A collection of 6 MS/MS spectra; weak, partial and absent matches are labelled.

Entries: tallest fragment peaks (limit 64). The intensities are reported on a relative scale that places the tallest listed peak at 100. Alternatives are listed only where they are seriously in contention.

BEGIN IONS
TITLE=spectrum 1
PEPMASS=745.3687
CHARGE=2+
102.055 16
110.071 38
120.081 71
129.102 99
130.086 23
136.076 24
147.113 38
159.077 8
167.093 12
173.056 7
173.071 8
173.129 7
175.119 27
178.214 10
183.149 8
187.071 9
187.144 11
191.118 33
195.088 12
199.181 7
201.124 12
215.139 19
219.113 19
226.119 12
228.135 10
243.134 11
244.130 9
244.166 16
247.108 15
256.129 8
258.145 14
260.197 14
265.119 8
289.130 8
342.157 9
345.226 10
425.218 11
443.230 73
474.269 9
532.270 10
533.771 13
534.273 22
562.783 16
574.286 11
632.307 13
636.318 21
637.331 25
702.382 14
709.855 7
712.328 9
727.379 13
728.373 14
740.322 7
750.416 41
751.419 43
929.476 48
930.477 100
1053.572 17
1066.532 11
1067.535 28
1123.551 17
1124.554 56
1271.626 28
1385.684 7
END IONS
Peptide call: no reliable match

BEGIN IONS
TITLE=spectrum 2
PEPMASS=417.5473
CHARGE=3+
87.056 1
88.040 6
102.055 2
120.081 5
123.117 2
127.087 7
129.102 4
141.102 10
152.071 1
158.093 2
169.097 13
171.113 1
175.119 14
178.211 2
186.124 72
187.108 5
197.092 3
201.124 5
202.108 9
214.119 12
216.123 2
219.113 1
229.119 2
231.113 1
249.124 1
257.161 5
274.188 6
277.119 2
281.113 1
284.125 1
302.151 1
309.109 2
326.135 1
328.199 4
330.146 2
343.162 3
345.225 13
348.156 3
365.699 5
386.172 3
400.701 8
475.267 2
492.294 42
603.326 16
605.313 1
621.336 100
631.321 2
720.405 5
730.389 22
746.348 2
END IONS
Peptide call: (ac)-MDKNVEFAVR
Probability correct: 0.90
Alternatives: none found
What each peak is:
175.119: y1
274.188: y2
345.225: y3
492.294: y4
621.336: y5
720.405: y6
158.093: y1-NH3
257.161: y2-NH3
328.199: y3-NH3
475.267: y4-NH3
603.326: y5-H2O
171.113: internal AV
186.124: internal NV-CO
201.124: internal VE-CO
214.119: internal NV
219.113: internal FA
229.119: internal VE
249.124: internal EF-CO
277.119: internal EF
330.146: internal EFA-H2O
343.162: internal NVE
348.156: internal EFA
87.056: Imm-N
88.040: Imm-D
102.055: Imm-E
120.081: Imm-F

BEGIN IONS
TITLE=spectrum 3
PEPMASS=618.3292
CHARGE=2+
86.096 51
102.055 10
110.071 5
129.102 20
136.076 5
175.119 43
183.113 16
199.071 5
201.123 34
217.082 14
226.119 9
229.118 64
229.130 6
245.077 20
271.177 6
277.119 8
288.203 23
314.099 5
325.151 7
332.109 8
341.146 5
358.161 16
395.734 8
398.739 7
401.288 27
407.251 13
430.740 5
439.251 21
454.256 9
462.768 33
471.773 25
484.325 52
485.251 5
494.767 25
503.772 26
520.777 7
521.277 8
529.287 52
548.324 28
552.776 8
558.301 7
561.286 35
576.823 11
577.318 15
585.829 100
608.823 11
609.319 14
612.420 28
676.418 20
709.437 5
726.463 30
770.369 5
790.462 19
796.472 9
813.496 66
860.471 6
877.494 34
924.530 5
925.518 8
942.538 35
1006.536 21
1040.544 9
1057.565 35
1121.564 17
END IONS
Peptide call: LDESNKM(ox)ILR isolated at M+1
Probability correct: 0.99
Alternatives: none found
What each peak is:
175.119: y1
288.203: y2
401.288: y3
548.324: y4
676.418: y5
790.462: y6
395.734: y6²⁺
877.494: y7
439.251: y7²⁺
1006.536: y8
503.772: y8²⁺
1121.564: y9
561.286: y9²⁺
229.118: b2
358.161: b3
271.177: y2-NH3
484.325: y4-CH4SO
612.420: y5-CH4SO
726.463: y6-CH4SO
813.496: y7-CH4SO
860.471: y7-NH3
407.251: y7-CH4SO²⁺
430.740: y7-NH3²⁺
942.538: y8-CH4SO
471.773: y8-CH4SO²⁺
494.767: y8-H2O²⁺
1057.565: y9-CH4SO
529.287: y9-CH4SO²⁺
552.776: y9-NH3²⁺
770.369: b7-CH4SO
201.123: a2
585.829: prec-CH4SO²⁺
608.823: prec-H2O²⁺
609.319: prec-NH3²⁺
199.071: internal ES-H2O
217.082: internal ES
245.077: internal DE
314.099: internal DES-H2O
332.109: internal DES
86.096: Imm-L/I
102.055: Imm-E

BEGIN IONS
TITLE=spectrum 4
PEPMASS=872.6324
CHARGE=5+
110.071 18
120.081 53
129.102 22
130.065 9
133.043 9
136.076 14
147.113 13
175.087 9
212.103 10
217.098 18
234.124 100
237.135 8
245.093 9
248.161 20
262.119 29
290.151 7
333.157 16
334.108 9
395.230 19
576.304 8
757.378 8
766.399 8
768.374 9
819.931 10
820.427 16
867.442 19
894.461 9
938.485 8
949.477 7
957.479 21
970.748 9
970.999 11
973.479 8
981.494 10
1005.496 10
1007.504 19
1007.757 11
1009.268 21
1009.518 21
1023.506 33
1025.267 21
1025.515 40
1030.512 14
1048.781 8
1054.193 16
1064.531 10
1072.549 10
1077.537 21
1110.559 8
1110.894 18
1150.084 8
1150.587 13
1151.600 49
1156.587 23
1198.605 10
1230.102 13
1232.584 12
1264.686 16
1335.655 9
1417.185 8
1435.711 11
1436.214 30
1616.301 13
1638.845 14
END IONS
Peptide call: no confident match

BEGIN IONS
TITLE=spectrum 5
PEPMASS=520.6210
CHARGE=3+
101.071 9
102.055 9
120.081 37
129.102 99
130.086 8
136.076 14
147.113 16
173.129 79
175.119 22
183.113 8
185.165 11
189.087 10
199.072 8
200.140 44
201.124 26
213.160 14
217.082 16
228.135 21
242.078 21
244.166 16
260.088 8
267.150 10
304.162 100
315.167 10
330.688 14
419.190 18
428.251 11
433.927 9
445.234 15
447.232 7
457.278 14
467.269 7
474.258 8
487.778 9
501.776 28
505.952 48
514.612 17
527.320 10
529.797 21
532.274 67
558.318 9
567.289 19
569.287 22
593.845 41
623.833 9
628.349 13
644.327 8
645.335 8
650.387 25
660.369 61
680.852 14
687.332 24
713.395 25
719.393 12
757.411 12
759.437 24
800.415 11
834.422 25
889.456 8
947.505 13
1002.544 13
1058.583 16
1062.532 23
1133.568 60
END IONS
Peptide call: (ac)-SELKGEIVKLDER isolated at M+2
Probability correct: 0.99
Alternatives: none found
What each peak is:
175.119: y1
304.162: y2
419.190: y3
532.274: y4
660.369: y5
330.688: y5²⁺
759.437: y6
1058.583: y9
529.797: y9²⁺
593.845: y10²⁺
650.387: y11²⁺
433.927: y11³⁺
428.251: y7-NH3²⁺
102.055: a1
315.167: internal KGE

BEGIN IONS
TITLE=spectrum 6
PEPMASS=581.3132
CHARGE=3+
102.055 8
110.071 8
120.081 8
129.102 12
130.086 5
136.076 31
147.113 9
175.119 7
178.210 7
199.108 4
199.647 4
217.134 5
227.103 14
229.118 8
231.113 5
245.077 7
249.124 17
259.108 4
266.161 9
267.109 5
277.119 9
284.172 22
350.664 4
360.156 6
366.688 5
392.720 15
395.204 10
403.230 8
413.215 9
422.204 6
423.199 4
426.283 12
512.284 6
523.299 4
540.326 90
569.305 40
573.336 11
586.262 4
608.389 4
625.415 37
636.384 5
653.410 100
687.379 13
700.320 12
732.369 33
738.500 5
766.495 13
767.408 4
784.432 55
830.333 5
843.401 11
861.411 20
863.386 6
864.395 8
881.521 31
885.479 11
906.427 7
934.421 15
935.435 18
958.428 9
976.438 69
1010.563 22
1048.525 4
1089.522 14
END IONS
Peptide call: (ac)-RLIN(deam)ILDEYGVEHK
Probability correct: 0.90
Alternatives: none found
What each peak is:
147.113: y1
284.172: y2
413.215: y3
512.284: y4
569.305: y5
732.369: y6
366.688: y6²⁺
861.411: y7
976.438: y8
1089.522: y9
129.102: y1-H2O
130.086: y1-NH3
266.161: y2-H2O
395.204: y3-H2O
843.401: y7-H2O
422.204: y7-H2O²⁺
958.428: y8-H2O
229.118: internal IN(deam)
245.077: internal DE
267.109: internal EH
423.199: internal GVEH
102.055: Imm-E
110.071: Imm-H
136.076: Imm-Y

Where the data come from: The sample analysed here came from Borreliella burgdorferi. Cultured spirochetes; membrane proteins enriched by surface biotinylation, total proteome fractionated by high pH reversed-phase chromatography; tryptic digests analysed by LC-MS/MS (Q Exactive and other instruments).